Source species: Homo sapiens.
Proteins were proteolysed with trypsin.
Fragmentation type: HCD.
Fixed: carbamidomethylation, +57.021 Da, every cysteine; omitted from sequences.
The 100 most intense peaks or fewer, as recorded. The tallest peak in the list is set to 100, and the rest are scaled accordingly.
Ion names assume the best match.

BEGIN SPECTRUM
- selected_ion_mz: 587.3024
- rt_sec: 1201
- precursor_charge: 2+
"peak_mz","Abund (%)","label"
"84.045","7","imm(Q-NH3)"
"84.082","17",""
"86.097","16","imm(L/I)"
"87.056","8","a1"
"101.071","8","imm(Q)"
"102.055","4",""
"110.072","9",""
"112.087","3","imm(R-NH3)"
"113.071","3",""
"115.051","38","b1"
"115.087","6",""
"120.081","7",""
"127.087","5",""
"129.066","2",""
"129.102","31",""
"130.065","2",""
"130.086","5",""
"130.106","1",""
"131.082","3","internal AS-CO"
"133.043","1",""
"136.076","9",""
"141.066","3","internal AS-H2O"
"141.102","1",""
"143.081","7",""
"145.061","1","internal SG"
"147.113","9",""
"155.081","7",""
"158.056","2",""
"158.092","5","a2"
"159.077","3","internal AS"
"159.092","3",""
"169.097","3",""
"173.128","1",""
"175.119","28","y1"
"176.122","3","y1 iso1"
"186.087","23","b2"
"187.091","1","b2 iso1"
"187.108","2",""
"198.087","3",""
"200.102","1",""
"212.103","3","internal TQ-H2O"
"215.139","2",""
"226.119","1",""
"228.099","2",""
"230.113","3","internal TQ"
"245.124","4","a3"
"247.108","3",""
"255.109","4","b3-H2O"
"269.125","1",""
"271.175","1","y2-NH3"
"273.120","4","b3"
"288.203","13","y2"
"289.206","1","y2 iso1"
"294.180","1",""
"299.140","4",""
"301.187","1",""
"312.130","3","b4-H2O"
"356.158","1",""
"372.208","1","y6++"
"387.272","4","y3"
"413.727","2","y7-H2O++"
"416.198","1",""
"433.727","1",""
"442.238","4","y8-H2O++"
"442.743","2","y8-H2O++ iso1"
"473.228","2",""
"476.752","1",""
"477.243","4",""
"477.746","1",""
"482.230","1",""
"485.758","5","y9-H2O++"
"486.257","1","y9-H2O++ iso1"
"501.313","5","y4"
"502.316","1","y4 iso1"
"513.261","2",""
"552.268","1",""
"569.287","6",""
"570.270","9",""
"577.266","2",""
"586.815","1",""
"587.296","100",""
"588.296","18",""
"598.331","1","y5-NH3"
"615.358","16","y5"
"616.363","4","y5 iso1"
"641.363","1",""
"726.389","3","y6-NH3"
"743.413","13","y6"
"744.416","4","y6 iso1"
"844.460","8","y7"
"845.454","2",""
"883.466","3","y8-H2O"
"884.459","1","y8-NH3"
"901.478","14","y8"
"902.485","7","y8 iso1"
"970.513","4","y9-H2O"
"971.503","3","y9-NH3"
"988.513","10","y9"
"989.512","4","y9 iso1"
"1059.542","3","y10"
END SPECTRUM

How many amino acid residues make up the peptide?
Residues: 11.

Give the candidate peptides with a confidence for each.
1. [Carbamyl]-AASGTQNNVLR (confident, 99%)

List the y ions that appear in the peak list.
y1, y2, y3, y4, y5, y6, y7, y8, y9 and y10.